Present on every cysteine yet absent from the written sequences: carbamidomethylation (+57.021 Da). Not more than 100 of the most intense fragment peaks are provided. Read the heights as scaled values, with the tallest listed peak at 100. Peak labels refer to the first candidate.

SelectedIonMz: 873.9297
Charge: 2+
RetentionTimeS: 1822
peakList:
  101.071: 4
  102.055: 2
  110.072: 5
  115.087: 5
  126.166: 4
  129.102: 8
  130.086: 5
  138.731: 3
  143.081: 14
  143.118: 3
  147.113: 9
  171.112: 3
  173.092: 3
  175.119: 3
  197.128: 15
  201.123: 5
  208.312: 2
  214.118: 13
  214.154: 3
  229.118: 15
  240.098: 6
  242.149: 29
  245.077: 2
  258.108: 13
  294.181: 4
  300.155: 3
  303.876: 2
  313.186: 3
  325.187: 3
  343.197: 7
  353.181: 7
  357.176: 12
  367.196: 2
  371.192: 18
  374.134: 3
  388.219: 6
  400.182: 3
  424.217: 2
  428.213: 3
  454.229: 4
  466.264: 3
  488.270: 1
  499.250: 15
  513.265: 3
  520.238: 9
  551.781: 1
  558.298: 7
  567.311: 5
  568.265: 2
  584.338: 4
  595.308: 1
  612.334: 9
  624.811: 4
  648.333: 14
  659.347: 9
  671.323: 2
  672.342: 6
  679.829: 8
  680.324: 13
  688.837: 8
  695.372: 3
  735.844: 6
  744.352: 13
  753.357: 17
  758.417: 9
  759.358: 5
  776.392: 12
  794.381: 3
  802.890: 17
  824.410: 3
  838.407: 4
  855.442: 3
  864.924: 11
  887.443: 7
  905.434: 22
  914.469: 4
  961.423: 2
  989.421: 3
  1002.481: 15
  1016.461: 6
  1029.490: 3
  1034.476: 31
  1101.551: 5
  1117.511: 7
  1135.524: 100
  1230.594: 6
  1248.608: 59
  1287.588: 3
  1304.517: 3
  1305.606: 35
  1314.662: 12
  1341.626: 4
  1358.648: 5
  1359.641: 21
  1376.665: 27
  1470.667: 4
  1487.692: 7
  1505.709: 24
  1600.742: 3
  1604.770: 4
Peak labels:
147.113  y1 +K
294.181  y2 +F
520.238  y4 +N[-17.0265]E
648.333  y5 +K
776.392  y6 +Q
905.434  y7 +E
1034.476  y8 +E
1135.524  y9 +T
568.265  y9++
1248.608  y10 +L
624.811  y10++
1376.665  y11 +Q
688.837  y11++
1505.709  y12 +E
753.357  y12++
1604.770  y13 +V
802.890  y13++
838.407  y14++ +A
143.081  b2 +AA
242.149  b3 +V
371.192  b4 +E
499.250  b5 +Q
612.334  b6 +L
1600.742  b14
129.102  y1-H2O
130.086  y1-NH3
759.358  y6-NH3
1016.461  y8-H2O
1117.511  y9-H2O
1230.594  y10-H2O
1358.648  y11-H2O
1359.641  y11-NH3
679.829  y11-H2O++
680.324  y11-NH3++
1487.692  y12-H2O
744.352  y12-H2O++
794.381  y13-NH3++
353.181  b4-H2O
595.308  b6-NH3
695.372  b7-H2O
824.410  b8-H2O
115.087  a2
214.154  a3
343.197  a4
584.338  a6
864.924  prec-H2O++
143.118  internal-AV-CO
171.112  internal-AV
201.123  internal-VE-CO
229.118  internal-VE
240.098  internal-EQ-H2O
258.108  internal-EQ
300.155  internal-AVE
357.176  internal-VEQ
374.134  internal-N[-17.0265]EF
428.213  internal-AVEQ
101.071  imm(Q)
102.055  imm(E)
Possible sequences:
- AAVEQLTEEQKN[-17.0265]EFK: 0.70
- something unlisted: 0.30

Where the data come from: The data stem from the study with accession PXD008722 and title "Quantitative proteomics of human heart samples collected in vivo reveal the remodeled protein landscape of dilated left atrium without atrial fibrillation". Organism of origin: Homo sapiens. Recorded for this sample: material: right atrium biopsy; clinical group: mitral valve regurgitation; fraction: 2. Proteolysis was carried out with trypsin. Precursors were fragmented using HCD; instrument: Q Exactive.